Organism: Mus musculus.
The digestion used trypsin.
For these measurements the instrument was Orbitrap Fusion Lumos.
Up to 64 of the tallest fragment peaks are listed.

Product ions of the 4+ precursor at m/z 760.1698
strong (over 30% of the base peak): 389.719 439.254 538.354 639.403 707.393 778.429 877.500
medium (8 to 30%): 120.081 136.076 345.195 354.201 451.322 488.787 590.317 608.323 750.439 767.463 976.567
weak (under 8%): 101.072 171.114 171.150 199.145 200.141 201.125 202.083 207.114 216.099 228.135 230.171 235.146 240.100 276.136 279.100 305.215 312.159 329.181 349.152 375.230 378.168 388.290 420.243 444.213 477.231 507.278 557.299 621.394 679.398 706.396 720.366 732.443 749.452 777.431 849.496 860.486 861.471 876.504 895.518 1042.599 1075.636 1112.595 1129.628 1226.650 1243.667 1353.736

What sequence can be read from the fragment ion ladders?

The precursor m/z of 760.1698 at charge 4+ translates to a neutral mass of 3036.650 Da.

y ions, from the C-terminus, starting at water plus a proton (19.018):
y1 451.322: +432.304 = K(+304.21)
y2 538.354: +87.032 = S
y3 639.403: +101.049 = T
y4 767.463: +128.060 = Q
y5 895.518: +128.055 = Q
y6 1042.599: +147.081 = F
y7 1129.628: +87.029 = S
y8 1243.667: +114.039 = N
Going from the last y ion to the whole peptide (MH+): 1793.99 = a gap (residues unknown)

We read the b series from the N-terminus, starting from a proton (1.007):
b1 420.243: +419.236 = D with the terminal +304.21
b2 507.278: +87.035 = S
b3 608.323: +101.045 = T
b4 707.393: +99.070 = V
b5 778.429: +71.036 = A
b6 877.500: +99.071 = V
b7 976.567: +99.067 = V
b8 1075.636: +99.069 = V
b10 1353.736: +278.100 = possibly D + Y, or F + M (order not shown)

The complement of y 1243.667 lies 441.26 from b 1353.736: a gap (residues unknown)

The steps fix [+304.2071]-DSTVAVVV[278.100 Da][441.26 Da]NSFQQTSK[+304.2071], where a mass stands for residues that they leave open.

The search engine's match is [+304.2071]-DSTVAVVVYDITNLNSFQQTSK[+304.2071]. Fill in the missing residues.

278.100 Da is YD, whose residues add up to 278.090.
441.26 Da is ITNL, whose residues add up to 441.259.
Whole peptide: calculated 3036.626 Da, measured 3036.650.

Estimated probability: 0.99
Fragment ions:
  101.072 Q immonium
  120.081 F immonium
  136.076 Y immonium
  171.114 internal VA
  171.150 internal VV-CO
  199.145 internal VV
  200.141 internal NL-CO
  201.125 internal TV
  202.083 internal NS
  216.099 internal TN
  228.135 internal NL
  276.136 internal FQ
  279.100 internal YD
  305.215 whole tag
  329.181 internal ITN
  349.152 internal NSF
  375.230 y4-H2O²⁺
  378.168 internal VYD
  420.243 b1
  439.254 y5-H2O²⁺
  444.213 internal DITN
  451.322 y1
  507.278 b2
  538.354 y2
  590.317 b3-H2O
  608.323 b3
  621.394 y3-H2O
  639.403 y3
  679.398 a4
  707.393 b4
  749.452 y4-H2O
  750.439 y4-NH3
  767.463 y4
  778.429 b5
  877.500 b6
  895.518 y5
  976.567 b7
  1042.599 y6
  1075.636 b8
  1112.595 y7-NH3
  1129.628 y7
  1226.650 y8-NH3
  1243.667 y8
  1353.736 b10